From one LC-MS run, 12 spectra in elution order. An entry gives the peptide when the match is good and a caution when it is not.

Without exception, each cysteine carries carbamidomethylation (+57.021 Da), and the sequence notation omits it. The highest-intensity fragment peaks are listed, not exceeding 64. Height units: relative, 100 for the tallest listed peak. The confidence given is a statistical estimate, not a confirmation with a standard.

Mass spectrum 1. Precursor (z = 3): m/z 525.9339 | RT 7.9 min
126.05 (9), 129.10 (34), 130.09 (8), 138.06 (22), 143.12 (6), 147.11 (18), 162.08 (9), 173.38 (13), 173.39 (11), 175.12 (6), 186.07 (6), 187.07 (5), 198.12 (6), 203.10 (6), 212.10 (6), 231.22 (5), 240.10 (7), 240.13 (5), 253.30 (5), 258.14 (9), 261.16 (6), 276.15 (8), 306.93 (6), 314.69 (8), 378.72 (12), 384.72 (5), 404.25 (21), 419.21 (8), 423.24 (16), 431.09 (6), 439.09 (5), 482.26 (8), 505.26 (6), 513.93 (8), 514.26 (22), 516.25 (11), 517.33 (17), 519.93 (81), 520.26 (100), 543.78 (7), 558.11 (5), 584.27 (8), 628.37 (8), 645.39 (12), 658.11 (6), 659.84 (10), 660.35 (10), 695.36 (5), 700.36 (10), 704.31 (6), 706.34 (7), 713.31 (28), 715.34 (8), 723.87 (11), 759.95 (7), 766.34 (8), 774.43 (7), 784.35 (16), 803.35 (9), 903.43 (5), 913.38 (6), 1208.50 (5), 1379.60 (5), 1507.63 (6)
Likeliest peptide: no peptide assigned

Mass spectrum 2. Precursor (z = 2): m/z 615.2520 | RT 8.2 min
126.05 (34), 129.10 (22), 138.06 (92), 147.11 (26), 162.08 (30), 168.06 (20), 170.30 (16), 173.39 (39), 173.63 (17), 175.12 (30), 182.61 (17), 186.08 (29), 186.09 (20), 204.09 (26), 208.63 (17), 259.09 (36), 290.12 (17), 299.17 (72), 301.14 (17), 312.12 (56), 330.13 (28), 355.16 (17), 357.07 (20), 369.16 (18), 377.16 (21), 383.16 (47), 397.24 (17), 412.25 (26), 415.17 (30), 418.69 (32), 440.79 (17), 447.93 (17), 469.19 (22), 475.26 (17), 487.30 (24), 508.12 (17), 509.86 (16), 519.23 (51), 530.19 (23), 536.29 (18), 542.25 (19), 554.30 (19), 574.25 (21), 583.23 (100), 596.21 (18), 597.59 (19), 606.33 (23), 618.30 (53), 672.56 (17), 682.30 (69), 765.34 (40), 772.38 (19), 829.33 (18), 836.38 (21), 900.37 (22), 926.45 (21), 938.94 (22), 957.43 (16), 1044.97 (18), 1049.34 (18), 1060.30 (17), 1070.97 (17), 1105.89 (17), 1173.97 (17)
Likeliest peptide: EEAAM(ox)VNMM(diox)R (toss-up, 55%) or EEAAM(ox)VNM(diox)MR (long shot, 35%)
Interpreted peaks, taking the likeliest candidate:
126.05 34 ?
129.10 22 ?
138.06 92 ?
147.11 26 ?
162.08 30 ?
168.06 20 ?
170.30 16 ?
173.39 39 ?
173.63 17 ?
175.12 30 y1
182.61 17 ?
186.08 29 ?
186.09 20 ?
204.09 26 ?
208.63 17 ?
259.09 36 b2
290.12 17 int. AAM(ox)
299.17 72 ?
301.14 17 ?
312.12 56 b3-H2O
330.13 28 b3
355.16 17 ?
357.07 20 ?
369.16 18 ?
377.16 21 ?
383.16 47 b4-H2O
397.24 17 ?
412.25 26 ?
415.17 30 y6++
418.69 32 ?
440.79 17 ?
447.93 17 ?
469.19 22 y3
475.26 17 ?
487.30 24 ?
508.12 17 ?
509.86 16 ?
519.23 51 ?
530.19 23 b5-H2O
536.29 18 ?
542.25 19 ?
554.30 19 ?
574.25 21 ?
583.23 100 y4
596.21 18 ?
597.59 19 ?
606.33 23 ?
618.30 53 ?
672.56 17 ?
682.30 69 y5
765.34 40 y6-CH4SO
772.38 19 ?
829.33 18 y6
836.38 21 y7-CH4SO
900.37 22 y7
926.45 21 ?
938.94 22 ?
957.43 16 ?
1044.97 18 ?
1049.34 18 ?
1060.30 17 ?
1070.97 17 ?
1105.89 17 ?
1173.97 17 ?

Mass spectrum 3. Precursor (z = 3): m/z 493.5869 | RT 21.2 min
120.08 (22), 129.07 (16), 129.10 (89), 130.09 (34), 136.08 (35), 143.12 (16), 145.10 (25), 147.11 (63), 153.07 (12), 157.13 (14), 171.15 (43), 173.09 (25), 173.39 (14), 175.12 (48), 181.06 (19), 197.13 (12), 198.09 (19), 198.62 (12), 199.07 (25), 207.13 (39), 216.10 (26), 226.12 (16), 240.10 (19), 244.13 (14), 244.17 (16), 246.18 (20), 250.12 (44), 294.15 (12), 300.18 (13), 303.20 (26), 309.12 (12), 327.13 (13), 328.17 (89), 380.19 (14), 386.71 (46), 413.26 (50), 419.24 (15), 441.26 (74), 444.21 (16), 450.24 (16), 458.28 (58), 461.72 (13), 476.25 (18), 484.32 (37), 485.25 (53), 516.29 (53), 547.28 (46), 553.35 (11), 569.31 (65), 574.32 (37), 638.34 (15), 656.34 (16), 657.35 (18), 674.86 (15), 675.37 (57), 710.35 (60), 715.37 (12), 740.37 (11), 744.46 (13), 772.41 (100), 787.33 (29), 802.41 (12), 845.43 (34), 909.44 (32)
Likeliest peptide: RGNIQSM(ox)TDGVGVK via the M+1 peak (near certain, 99%)
Share of listed intensity explained: 39%
Interpreted peaks:
120.08 22 ?
129.07 16 ?
129.10 89 y1-H2O
130.09 34 y1-NH3
136.08 35 ?
143.12 16 ?
145.10 25 ?
147.11 63 y1
153.07 12 ?
157.13 14 ?
171.15 43 ?
173.09 25 ?
173.39 14 ?
175.12 48 ?
181.06 19 ?
197.13 12 ?
198.09 19 ?
198.62 12 ?
199.07 25 ?
207.13 39 ?
216.10 26 ?
226.12 16 ?
240.10 19 ?
244.13 14 ?
244.17 16 ?
246.18 20 y2
250.12 44 ?
294.15 12 ?
300.18 13 a3
303.20 26 y3
309.12 12 ?
327.13 13 ?
328.17 89 b3
380.19 14 ?
386.71 46 ?
413.26 50 a4
419.24 15 ?
441.26 74 b4
444.21 16 b8-NH3++
450.24 16 ?
458.28 58 ?
461.72 13 ?
476.25 18 ?
484.32 37 ?
485.25 53 ?
516.29 53 ?
547.28 46 ?
553.35 11 ?
569.31 65 b5
574.32 37 y6
638.34 15 b6-H2O
656.34 16 b6
657.35 18 y7-H2O
674.86 15 ?
675.37 57 y7
710.35 60 ?
715.37 12 ?
740.37 11 ?
744.46 13 ?
772.41 100 ?
787.33 29 ?
802.41 12 ?
845.43 34 y9-CH4SO
909.44 32 y9

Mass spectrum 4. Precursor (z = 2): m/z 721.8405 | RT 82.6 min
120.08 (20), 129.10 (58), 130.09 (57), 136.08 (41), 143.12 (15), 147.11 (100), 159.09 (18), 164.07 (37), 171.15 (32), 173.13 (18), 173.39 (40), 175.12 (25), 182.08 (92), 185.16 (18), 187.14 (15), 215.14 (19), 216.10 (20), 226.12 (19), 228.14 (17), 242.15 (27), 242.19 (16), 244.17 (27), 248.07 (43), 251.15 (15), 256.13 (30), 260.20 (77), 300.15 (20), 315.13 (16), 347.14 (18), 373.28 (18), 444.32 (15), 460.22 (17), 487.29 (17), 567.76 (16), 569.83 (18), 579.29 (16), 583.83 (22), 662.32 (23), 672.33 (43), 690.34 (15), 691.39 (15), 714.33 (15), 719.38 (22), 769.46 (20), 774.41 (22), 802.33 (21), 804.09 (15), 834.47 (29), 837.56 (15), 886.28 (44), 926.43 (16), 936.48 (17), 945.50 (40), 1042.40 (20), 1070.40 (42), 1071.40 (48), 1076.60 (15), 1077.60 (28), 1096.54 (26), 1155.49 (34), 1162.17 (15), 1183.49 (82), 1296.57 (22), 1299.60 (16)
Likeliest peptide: SCVACGNDIALIK plus a sodium ion in place of a proton (+21.982 Da), site not determined (very likely, 90%)
Interpreted peaks:
120.08 20 ?
129.10 58 y1-H2O
130.09 57 y1-NH3
136.08 41 ?
143.12 15 ?
147.11 100 y1
159.09 18 ?
164.07 37 ?
171.15 32 ?
173.13 18 ?
173.39 40 ?
175.12 25 ?
182.08 92 ?
185.16 18 ?
187.14 15 ?
215.14 19 ?
216.10 20 ?
226.12 19 ?
228.14 17 ?
242.15 27 ?
242.19 16 y2-H2O
244.17 27 ?
248.07 43 b2
251.15 15 ?
256.13 30 ?
260.20 77 y2
300.15 20 ?
315.13 16 ?
347.14 18 b3
373.28 18 y3
444.32 15 y4
460.22 17 ?
487.29 17 ?
567.76 16 ?
569.83 18 ?
579.29 16 ?
583.83 22 ?
662.32 23 ?
672.33 43 ?
690.34 15 ?
691.39 15 ?
714.33 15 ?
719.38 22 ?
769.46 20 ?
774.41 22 ?
802.33 21 ?
804.09 15 ?
834.47 29 ?
837.56 15 ?
886.28 44 b8
926.43 16 ?
936.48 17 ?
945.50 40 ?
1042.40 20 a10
1070.40 42 b10
1071.40 48 b10 isotope
1076.60 15 ?
1077.60 28 ?
1096.54 26 y10
1155.49 34 a11
1162.17 15 ?
1183.49 82 b11
1296.57 22 b12
1299.60 16 ?

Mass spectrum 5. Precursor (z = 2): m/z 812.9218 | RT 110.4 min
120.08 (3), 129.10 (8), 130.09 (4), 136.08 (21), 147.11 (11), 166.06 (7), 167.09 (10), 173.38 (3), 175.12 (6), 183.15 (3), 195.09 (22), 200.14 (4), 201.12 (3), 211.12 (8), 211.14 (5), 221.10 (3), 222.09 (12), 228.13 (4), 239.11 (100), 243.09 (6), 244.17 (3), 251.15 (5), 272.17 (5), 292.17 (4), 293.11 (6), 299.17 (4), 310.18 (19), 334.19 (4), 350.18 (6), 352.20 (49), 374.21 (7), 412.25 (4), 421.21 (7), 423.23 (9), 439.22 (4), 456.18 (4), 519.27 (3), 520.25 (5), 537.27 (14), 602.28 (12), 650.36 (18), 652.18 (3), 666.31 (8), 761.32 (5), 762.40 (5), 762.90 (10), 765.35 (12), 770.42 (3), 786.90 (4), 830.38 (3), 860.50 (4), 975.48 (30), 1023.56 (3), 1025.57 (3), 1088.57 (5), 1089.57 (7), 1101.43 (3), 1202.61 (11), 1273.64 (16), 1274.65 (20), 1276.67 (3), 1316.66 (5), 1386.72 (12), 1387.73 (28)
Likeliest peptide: unidentified

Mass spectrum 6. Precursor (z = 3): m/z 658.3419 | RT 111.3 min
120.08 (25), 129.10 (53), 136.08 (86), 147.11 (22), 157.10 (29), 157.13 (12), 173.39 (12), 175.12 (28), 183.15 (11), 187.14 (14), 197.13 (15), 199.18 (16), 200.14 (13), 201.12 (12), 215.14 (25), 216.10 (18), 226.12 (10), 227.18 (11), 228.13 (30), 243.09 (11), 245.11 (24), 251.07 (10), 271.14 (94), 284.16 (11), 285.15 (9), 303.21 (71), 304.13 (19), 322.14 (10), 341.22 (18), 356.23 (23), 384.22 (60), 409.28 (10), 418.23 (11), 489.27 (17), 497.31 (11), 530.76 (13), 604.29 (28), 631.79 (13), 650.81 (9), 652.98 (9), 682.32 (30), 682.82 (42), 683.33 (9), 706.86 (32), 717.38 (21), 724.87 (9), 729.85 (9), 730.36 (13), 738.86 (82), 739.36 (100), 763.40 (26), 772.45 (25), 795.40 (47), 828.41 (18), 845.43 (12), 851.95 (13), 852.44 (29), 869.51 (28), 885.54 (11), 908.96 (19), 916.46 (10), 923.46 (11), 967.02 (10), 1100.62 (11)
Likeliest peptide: (carb)-LNLIITSDHGM(ox)TTVDKR (very likely, 85%)
Precursor mass error: -0.5 ppm
Share of listed intensity explained: 63%
Interpreted peaks:
120.08 25 ?
129.10 53 a1
136.08 86 ?
147.11 22 ?
157.10 29 b1
157.13 12 ?
173.39 12 ?
175.12 28 y1
183.15 11 ?
187.14 14 int. IT-CO
197.13 15 int. IT-H2O
199.18 16 int. LI-CO
200.14 13 int. NL-CO
201.12 12 int. TV
215.14 25 int. IT
216.10 18 ?
226.12 10 ?
227.18 11 int. LI
228.13 30 int. NL
243.09 11 ?
245.11 24 ?
251.07 10 ?
271.14 94 b2
284.16 11 ?
285.15 9 ?
303.21 71 y2
304.13 19 ?
322.14 10 ?
341.22 18 int. NLI
356.23 23 a3
384.22 60 b3
409.28 10 ?
418.23 11 ?
489.27 17 ?
497.31 11 b4
530.76 13 y9++
604.29 28 ?
631.79 13 y11++
650.81 9 ?
652.98 9 ?
682.32 30 y12++
682.82 42 y12++ isotope
683.33 9 ?
706.86 32 y13-CH4SO++
717.38 21 ?
724.87 9 ?
729.85 9 y13-H2O++
730.36 13 y13-H2O++ isotope
738.86 82 y13++
739.36 100 y13++ isotope
763.40 26 y14-CH4SO++
772.45 25 ?
795.40 47 y14++
828.41 18 ?
845.43 12 ?
851.95 13 y15++
852.44 29 ?
869.51 28 ?
885.54 11 ?
908.96 19 y16++
916.46 10 ?
923.46 11 y8
967.02 10 ?
1100.62 11 ?

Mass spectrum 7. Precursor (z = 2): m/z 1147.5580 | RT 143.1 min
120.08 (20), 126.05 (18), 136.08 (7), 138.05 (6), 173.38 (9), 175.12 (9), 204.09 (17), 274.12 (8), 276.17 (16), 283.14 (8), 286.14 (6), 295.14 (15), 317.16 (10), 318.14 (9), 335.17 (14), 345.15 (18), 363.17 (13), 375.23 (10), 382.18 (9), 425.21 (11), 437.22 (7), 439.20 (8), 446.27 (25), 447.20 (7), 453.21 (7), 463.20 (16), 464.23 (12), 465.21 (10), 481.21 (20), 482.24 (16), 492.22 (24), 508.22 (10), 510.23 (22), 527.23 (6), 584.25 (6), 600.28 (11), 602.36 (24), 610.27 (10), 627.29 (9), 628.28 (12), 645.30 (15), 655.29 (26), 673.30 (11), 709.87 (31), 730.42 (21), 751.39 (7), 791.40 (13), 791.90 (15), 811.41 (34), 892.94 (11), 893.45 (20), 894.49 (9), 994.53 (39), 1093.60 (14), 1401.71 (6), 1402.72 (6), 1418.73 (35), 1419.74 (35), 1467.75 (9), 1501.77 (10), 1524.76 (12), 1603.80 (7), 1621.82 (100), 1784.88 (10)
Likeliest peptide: AGSFFYPGGN(hexnac)VTYQGVAVTR (very likely, 90%)
Precursor mass error: -0.0 ppm
Share of listed intensity explained: 60%
Interpreted peaks:
120.08 20 imm. F
126.05 18 ?
136.08 7 imm. Y
138.05 6 ?
173.38 9 ?
175.12 9 y1
204.09 17 ?
274.12 8 ?
276.17 16 y2
283.14 8 ?
286.14 6 ?
295.14 15 int. FF
317.16 10 ?
318.14 9 int. YPG
335.17 14 a4
345.15 18 b4-H2O
363.17 13 b4
375.23 10 y3
382.18 9 int. SFF
425.21 11 ?
437.22 7 ?
439.20 8 int. GSFF
446.27 25 y4
447.20 7 ?
453.21 7 ?
463.20 16 ?
464.23 12 ?
465.21 10 int. FYPG
481.21 20 ?
482.24 16 a5
492.22 24 b5-H2O
508.22 10 ?
510.23 22 b5
527.23 6 ?
584.25 6 ?
600.28 11 ?
602.36 24 y6
610.27 10 ?
627.29 9 ?
628.28 12 ?
645.30 15 a6
655.29 26 b6-H2O
673.30 11 b6
709.87 31 ?
730.42 21 y7
751.39 7 ?
791.40 13 ?
791.90 15 ?
811.41 34 y14++
892.94 11 y15++
893.45 20 y15++ isotope
894.49 9 ?
994.53 39 y9
1093.60 14 y10
1401.71 6 ?
1402.72 6 ?
1418.73 35 ?
1419.74 35 ?
1467.75 9 y12
1501.77 10 ?
1524.76 12 y13
1603.80 7 y14-H2O
1621.82 100 y14
1784.88 10 y15

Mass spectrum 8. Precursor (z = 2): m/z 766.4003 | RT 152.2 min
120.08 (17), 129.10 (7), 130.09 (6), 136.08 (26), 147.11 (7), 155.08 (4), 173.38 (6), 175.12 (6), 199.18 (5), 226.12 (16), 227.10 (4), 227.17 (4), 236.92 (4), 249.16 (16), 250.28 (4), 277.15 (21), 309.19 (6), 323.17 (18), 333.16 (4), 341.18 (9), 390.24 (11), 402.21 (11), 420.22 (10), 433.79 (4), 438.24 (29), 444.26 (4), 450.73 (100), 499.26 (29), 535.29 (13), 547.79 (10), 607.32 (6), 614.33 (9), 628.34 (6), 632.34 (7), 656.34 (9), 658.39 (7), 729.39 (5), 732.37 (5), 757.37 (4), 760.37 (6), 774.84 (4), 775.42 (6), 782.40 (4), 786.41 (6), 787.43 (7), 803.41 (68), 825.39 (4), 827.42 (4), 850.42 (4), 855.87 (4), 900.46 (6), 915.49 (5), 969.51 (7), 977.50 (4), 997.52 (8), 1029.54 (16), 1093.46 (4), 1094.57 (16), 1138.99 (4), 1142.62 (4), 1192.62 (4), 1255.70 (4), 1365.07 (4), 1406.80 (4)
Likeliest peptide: APYGPGIFPPPPPQP (very likely, 90%)
Precursor mass error: -0.7 ppm
Share of listed intensity explained: 45%
Interpreted peaks:
120.08 17 imm. F
129.10 7 ?
130.09 6 ?
136.08 26 imm. Y
147.11 7 ?
155.08 4 ?
173.38 6 ?
175.12 6 ?
199.18 5 ?
226.12 16 y2-H2O
227.10 4 y2-NH3
227.17 4 ?
236.92 4 ?
249.16 16 ?
250.28 4 ?
277.15 21 ?
309.19 6 ?
323.17 18 y3-H2O
333.16 4 ?
341.18 9 y3
390.24 11 ?
402.21 11 ?
420.22 10 y4-H2O
433.79 4 ?
438.24 29 y4
444.26 4 ?
450.73 100 ?
499.26 29 ?
535.29 13 y5
547.79 10 ?
607.32 6 ?
614.33 9 int. PPPPPQ
628.34 6 a7
632.34 7 y6
656.34 9 b7
658.39 7 ?
729.39 5 y7
732.37 5 ?
757.37 4 ?
760.37 6 ?
774.84 4 ?
775.42 6 a8
782.40 4 ?
786.41 6 ?
787.43 7 ?
803.41 68 b8
825.39 4 ?
827.42 4 ?
850.42 4 ?
855.87 4 ?
900.46 6 b9
915.49 5 ?
969.51 7 ?
977.50 4 ?
997.52 8 b10
1029.54 16 y10-NH3
1093.46 4 ?
1094.57 16 b11
1138.99 4 ?
1142.62 4 ?
1192.62 4 ?
1255.70 4 ?
1365.07 4 ?
1406.80 4 ?

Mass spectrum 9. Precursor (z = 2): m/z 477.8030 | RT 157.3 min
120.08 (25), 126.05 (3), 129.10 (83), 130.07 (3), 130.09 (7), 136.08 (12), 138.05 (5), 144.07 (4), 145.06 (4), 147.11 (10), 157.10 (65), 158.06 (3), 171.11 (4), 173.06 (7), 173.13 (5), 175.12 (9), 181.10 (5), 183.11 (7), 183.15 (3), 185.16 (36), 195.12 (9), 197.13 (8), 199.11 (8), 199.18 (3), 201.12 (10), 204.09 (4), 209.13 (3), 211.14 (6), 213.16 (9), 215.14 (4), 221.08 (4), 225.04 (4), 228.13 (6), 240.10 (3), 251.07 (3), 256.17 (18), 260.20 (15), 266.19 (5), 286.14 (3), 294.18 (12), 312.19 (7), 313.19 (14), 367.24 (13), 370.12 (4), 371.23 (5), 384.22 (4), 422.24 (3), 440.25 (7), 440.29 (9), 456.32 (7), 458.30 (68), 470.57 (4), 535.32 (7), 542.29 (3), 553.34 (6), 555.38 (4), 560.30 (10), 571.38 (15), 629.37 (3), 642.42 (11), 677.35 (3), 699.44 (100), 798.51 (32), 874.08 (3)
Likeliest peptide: (carb)-LVGALPTIK (very likely, 90%)
Precursor mass error: +0.5 ppm
Share of listed intensity explained: 66%
Interpreted peaks:
120.08 25 ?
126.05 3 ?
129.10 83 a1
130.07 3 ?
130.09 7 y1-NH3
136.08 12 ?
138.05 5 ?
144.07 4 ?
145.06 4 ?
147.11 10 y1
157.10 65 b1
158.06 3 ?
171.11 4 int. PT-CO
173.06 7 ?
173.13 5 ?
175.12 9 ?
181.10 5 int. PT-H2O
183.11 7 ?
183.15 3 int. LP-CO
185.16 36 ?
195.12 9 ?
197.13 8 int. TI-H2O
199.11 8 int. PT
199.18 3 ?
201.12 10 ?
204.09 4 ?
209.13 3 ?
211.14 6 int. LP
213.16 9 ?
215.14 4 int. TI
221.08 4 ?
225.04 4 ?
228.13 6 int. VGA
240.10 3 ?
251.07 3 ?
256.17 18 b2
260.20 15 y2
266.19 5 ?
286.14 3 ?
294.18 12 int. LPT-H2O
312.19 7 int. LPT
313.19 14 b3
367.24 13 ?
370.12 4 ?
371.23 5 ?
384.22 4 b4
422.24 3 ?
440.25 7 ?
440.29 9 y4-H2O
456.32 7 ?
458.30 68 y4
470.57 4 ?
535.32 7 ?
542.29 3 ?
553.34 6 ?
555.38 4 ?
560.30 10 ?
571.38 15 y5
629.37 3 ?
642.42 11 y6
677.35 3 ?
699.44 100 y7
798.51 32 y8
874.08 3 ?

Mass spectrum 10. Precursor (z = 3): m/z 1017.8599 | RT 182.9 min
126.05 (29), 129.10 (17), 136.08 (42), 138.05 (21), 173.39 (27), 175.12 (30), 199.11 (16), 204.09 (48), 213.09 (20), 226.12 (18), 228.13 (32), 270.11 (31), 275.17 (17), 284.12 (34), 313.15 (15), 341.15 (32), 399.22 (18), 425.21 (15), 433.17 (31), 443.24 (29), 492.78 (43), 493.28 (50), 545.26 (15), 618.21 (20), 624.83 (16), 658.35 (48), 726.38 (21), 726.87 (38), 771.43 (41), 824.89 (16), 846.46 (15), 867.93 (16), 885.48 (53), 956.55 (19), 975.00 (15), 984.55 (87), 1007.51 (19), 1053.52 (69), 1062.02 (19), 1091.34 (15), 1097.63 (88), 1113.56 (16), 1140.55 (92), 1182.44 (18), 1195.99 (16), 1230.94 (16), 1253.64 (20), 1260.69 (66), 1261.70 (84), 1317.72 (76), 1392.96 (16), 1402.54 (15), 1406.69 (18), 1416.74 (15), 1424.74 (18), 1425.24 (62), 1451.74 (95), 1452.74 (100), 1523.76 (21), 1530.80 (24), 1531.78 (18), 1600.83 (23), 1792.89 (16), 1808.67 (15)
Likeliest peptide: RSDSVILNVLYGPDAPTISPLN(hexnac)TSYR (likely, 65%) or RSDSVILNVLYGPDAPTISPLNT(hexnac)SYR (long shot, 20%)
Interpreted peaks, taking the likeliest candidate:
126.05 29 ?
129.10 17 ?
136.08 42 imm. Y
138.05 21 ?
173.39 27 ?
175.12 30 y1
199.11 16 int. PT
204.09 48 ?
213.09 20 int. PD
226.12 18 ?
228.13 32 int. LN
270.11 31 int. GPD
275.17 17 ?
284.12 34 int. PDA
313.15 15 ?
341.15 32 int. GPDA
399.22 18 int. PTIS
425.21 15 y3
433.17 31 int. YGPD
443.24 29 b8++
492.78 43 b9++
493.28 50 b9++ isotope
545.26 15 b5
618.21 20 ?
624.83 16 ?
658.35 48 b6
726.38 21 y11++
726.87 38 ?
771.43 41 b7
824.89 16 ?
846.46 15 ?
867.93 16 y14++
885.48 53 b8
956.55 19 a9
975.00 15 ?
984.55 87 b9
1007.51 19 ?
1053.52 69 y7
1062.02 19 ?
1091.34 15 ?
1097.63 88 b10
1113.56 16 ?
1140.55 92 y8
1182.44 18 ?
1195.99 16 ?
1230.94 16 ?
1253.64 20 y9
1260.69 66 b11
1261.70 84 b11 isotope
1317.72 76 b12
1392.96 16 ?
1402.54 15 ?
1406.69 18 ?
1416.74 15 ?
1424.74 18 ?
1425.24 62 ?
1451.74 95 y11
1452.74 100 y11 isotope
1523.76 21 ?
1530.80 24 ?
1531.78 18 ?
1600.83 23 b15
1792.89 16 ?
1808.67 15 ?

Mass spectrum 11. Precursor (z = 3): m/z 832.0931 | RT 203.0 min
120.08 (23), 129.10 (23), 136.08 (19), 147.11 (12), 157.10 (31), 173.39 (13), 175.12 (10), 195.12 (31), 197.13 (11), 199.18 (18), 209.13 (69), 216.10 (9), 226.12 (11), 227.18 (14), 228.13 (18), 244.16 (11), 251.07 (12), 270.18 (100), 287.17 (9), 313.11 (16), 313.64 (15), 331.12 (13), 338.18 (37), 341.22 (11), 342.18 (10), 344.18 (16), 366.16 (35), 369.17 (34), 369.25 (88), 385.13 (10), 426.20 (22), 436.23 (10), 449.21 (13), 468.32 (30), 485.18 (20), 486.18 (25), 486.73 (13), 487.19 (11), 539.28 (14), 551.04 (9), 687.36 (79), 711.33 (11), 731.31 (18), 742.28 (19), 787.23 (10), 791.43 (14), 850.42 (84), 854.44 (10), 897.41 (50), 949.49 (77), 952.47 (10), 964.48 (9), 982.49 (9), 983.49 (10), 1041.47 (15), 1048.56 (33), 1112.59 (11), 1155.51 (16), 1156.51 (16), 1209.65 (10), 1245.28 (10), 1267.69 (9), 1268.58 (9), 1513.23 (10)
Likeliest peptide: ENSLITNVQILLNGSPVTM(ox)DYR via the M+1 peak (very likely, 85%)
Share of listed intensity explained: 21%
Interpreted peaks:
120.08 23 ?
129.10 23 ?
136.08 19 imm. Y
147.11 12 ?
157.10 31 ?
173.39 13 ?
175.12 10 y1
195.12 31 ?
197.13 11 ?
199.18 18 ?
209.13 69 ?
216.10 9 a2
226.12 11 ?
227.18 14 ?
228.13 18 ?
244.16 11 ?
251.07 12 ?
270.18 100 ?
287.17 9 ?
313.11 16 b3-H2O
313.64 15 ?
331.12 13 b3
338.18 37 y2
341.22 11 ?
342.18 10 ?
344.18 16 ?
366.16 35 ?
369.17 34 ?
369.25 88 ?
385.13 10 ?
426.20 22 b4-H2O
436.23 10 ?
449.21 13 y7++
468.32 30 ?
485.18 20 ?
486.18 25 ?
486.73 13 ?
487.19 11 ?
539.28 14 b5-H2O
551.04 9 ?
687.36 79 ?
711.33 11 ?
731.31 18 ?
742.28 19 ?
787.23 10 ?
791.43 14 ?
850.42 84 ?
854.44 10 b8-NH3
897.41 50 y7
949.49 77 ?
952.47 10 ?
964.48 9 ?
982.49 9 b9-NH3
983.49 10 b9-NH3 isotope
1041.47 15 y9
1048.56 33 ?
1112.59 11 b10
1155.51 16 y10
1156.51 16 y10 isotope
1209.65 10 ?
1245.28 10 ?
1267.69 9 ?
1268.58 9 y11
1513.23 10 ?

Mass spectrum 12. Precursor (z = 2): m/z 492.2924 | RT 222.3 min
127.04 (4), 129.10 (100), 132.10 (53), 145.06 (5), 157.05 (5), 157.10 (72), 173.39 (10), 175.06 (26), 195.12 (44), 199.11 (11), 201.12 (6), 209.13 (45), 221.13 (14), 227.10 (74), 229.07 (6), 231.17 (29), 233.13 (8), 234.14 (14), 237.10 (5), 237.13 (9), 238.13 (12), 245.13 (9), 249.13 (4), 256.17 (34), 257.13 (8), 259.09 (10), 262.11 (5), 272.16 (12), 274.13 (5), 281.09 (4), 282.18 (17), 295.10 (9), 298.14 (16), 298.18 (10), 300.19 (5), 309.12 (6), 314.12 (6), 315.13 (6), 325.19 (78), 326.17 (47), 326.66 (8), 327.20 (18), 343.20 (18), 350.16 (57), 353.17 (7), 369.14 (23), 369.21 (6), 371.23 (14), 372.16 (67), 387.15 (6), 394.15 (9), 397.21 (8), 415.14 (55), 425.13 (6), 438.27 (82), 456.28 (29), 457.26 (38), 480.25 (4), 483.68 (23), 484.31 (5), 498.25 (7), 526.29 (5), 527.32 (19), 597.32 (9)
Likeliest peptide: (carb)-IVSLAPEVL (very likely, 90%)
Precursor mass error: +0.4 ppm
Share of listed intensity explained: 56%
Interpreted peaks:
127.04 4 ?
129.10 100 a1
132.10 53 y1
145.06 5 ?
157.05 5 ?
157.10 72 b1
173.39 10 ?
175.06 26 ?
195.12 44 ?
199.11 11 int. PE-CO
201.12 6 int. SL
209.13 45 ?
221.13 14 ?
227.10 74 int. PE
229.07 6 ?
231.17 29 y2
233.13 8 ?
234.14 14 ?
237.10 5 ?
237.13 9 ?
238.13 12 ?
245.13 9 ?
249.13 4 ?
256.17 34 b2
257.13 8 ?
259.09 10 ?
262.11 5 ?
272.16 12 int. SLA
274.13 5 ?
281.09 4 ?
282.18 17 int. LAP
295.10 9 ?
298.14 16 int. APE
298.18 10 ?
300.19 5 int. VSL
309.12 6 ?
314.12 6 ?
315.13 6 ?
325.19 78 b3-H2O
326.17 47 int. PEV
326.66 8 ?
327.20 18 ?
343.20 18 b3
350.16 57 ?
353.17 7 ?
369.14 23 ?
369.21 6 int. SLAP
371.23 14 int. VSLA
372.16 67 ?
387.15 6 ?
394.15 9 ?
397.21 8 int. APEV
415.14 55 ?
425.13 6 ?
438.27 82 b4-H2O
456.28 29 b4
457.26 38 y4
480.25 4 ?
483.68 23 ?
484.31 5 ?
498.25 7 ?
526.29 5 ?
527.32 19 b5
597.32 9 ?

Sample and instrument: Label-free metaproteomics of stool microbes from healthy volunteers and ulcerative colitis patients, run in parallel with 16S rRNA sequencing, to find proteins differing between the groups. A subset of samples was also enriched with a biotinylated fluorophosphonate probe to profile active serine hydrolases. Sample details: organism: human gut microbiota; material: fecal microbes (stool). The peptides come from proteins digested with trypsin. Acquired on Orbitrap Fusion with HCD.